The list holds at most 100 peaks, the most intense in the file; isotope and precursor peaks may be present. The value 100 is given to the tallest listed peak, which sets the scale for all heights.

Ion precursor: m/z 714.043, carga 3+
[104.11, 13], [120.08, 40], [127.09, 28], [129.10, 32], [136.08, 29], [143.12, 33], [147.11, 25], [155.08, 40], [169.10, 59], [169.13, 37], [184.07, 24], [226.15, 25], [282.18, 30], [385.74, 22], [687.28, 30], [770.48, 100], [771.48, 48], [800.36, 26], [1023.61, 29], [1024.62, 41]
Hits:
1) VSGC(cam)DPAIM(ox)GIGPVPAITGALK (uncertain)
Fragment ions: 127.09 int GP-CO, 129.10 y1-H2O, 147.11 y1, 155.08 int GP, 169.10 b2-H2O, 282.18 int PAI, 385.74 y8^2, 687.28 b7, 770.48 y8, 771.48 y8 13C, 800.36 b8, 1023.61 y11

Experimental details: In terms of species, the sample is from Rattus norvegicus. The proteins had been digested by trypsin.